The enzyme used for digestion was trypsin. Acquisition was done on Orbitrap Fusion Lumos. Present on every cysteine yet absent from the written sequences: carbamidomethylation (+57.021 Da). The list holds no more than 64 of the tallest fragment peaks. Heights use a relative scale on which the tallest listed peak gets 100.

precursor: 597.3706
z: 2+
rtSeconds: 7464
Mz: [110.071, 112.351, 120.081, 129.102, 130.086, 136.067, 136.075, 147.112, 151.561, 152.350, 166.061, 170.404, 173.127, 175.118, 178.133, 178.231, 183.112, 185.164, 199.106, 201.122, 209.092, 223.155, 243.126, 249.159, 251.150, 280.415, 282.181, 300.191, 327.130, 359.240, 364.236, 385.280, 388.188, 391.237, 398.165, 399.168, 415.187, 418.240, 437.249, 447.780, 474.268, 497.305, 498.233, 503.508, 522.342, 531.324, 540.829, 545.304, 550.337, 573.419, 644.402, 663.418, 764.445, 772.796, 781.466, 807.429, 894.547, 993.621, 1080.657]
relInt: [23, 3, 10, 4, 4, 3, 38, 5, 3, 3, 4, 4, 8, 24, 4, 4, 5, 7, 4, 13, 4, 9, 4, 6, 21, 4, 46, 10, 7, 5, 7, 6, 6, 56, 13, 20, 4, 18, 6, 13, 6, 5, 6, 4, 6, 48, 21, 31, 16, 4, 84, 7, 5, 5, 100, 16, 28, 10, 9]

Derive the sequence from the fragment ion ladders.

The precursor at m/z 597.3706, charge 2+, has a neutral mass of 1192.727 Da.

y series from the C-terminal end, starting value H2O + H+ (19.018):
y1 175.118: +156.100 = R
y? 418.240: +243.122 = a mass that would fit D + K, or R + S
y? 531.324: +113.084 = L/I
y? 644.402: +113.078 = L/I
y? 781.466: +137.064 = H
y? 894.547: +113.081 = L/I
y? 993.621: +99.074 = V
y? 1080.657: +87.036 = S
Intact peptide (MH+) less the final y ion: 113.08 = L/I

b ladder from the N-terminus, baseline proton = 1.007:
b2 201.122: +200.115 = a mass that would fit L/I + S, or T + V
b3 300.191: +99.069 = V
b5 550.337: +250.146 = a mass that would fit H + L/I
b6 663.418: +113.081 = L/I

Combined: LSVLHLL(243.122 Da)R. These steps give only the mass of each gap. Each L may be isoleucine.

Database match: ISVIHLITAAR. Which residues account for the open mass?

TAA accounts for the 243.122 gap (calc. 243.122).
Peptide mass: 1192.729 Da (calculated).

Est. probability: 0.99
Annotated peaks:
110.071,imm. H
173.127,a2
175.118,y1
183.112,b2-H2O
201.122,b2
223.155,internal IH-CO
251.150,internal IH
282.181,b3-H2O
300.191,b3
364.236,internal IHL
391.237,y7^2
418.240,y4
437.249,internal SVIH
447.780,y8^2
522.342,a5
531.324,y5
540.829,y10^2
550.337,b5
644.402,y6
663.418,b6
764.445,y7-NH3
781.466,y7
894.547,y8
993.621,y9
1080.657,y10